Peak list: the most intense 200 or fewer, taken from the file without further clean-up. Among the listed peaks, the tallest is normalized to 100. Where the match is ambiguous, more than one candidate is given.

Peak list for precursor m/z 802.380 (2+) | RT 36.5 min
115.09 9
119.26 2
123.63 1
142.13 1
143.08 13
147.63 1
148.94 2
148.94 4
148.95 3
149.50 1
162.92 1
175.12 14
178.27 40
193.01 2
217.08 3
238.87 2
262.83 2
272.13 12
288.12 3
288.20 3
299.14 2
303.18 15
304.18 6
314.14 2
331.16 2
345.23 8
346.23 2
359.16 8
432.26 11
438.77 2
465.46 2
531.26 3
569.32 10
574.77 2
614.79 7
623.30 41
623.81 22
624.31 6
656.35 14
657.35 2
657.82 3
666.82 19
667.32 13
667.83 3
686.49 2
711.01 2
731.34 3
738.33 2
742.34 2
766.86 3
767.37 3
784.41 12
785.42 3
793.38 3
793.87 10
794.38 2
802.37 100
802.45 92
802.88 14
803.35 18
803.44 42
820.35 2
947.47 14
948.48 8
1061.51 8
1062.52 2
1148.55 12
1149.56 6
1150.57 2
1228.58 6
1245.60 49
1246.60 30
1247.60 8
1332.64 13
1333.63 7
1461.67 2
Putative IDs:
- AAESPSNYQSHSGIR, probability 99%
Molecular formula: C66H102N22O25; Theoretical neutral mass: 1602.7386 Da; Matched intensity: 55%; From protein: Uncharacterized protein (NXC12_CH01986, A0AAN1BF13); Location: 18-32; Protein's organism: Rhizobium etli
Fragment assignments: a2 (115.09), b2 (143.08), y1 (175.12), ES internal (217.08), b3 (272.13), AES internal (288.12), y2 (288.20), PSN internal (299.14), a4 (331.16), y3 (345.23), y3 isotope (346.23), b4 (359.16), y4 (432.26), y9^2+ (531.26), y5 (569.32), y10^2+ (574.77), y11-17^2+ (614.79), y11^2+ (623.30), y11^2+ isotope (623.81), y11^2+ 2nd isotope (624.31), y6 (656.35), y6 isotope (657.35), y12-18^2+ (657.82), y12^2+ (666.82), y12^2+ isotope (667.32), y12^2+ 2nd isotope (667.83), y13^2+ (731.34), y14^2+ (766.86), y14^2+ isotope (767.37), y7 (784.41), y7 isotope (785.42), prec-18^2+ (793.38), prec-17^2+ (793.87), prec-17^2+ isotope (794.38), b8 (820.35), y8 (947.47), y8 isotope (948.48), y9 (1061.51), y9 isotope (1062.52), y10 (1148.55), y10 isotope (1149.56), y10 2nd isotope (1150.57), y11-17 (1228.58), y11 (1245.60), y11 isotope (1246.60), y11 2nd isotope (1247.60), y12 (1332.64), y12 isotope (1333.63), y13 (1461.67)

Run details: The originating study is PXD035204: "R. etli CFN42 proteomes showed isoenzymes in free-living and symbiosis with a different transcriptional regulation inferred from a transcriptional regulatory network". The sample was sourced from Rhizobium etli CFN 42. Cells lysed in urea/CHAPS, reduced, alkylated with IAA, ethanol-precipitated, lysines chemically acetylated, trypsin-digested, SDC removed; nano-LC-MS/MS on Orbitrap, MaxQuant label-free identification. Experimental condition: strain: CFN42; material: bacteroids from root nodules; setting: symbiosis with Phaseolus vulgaris; time: 18 days post-inoculation. Enzyme used for proteolysis: trypsin. Fragmentation by HCD; spectra measured on LTQ.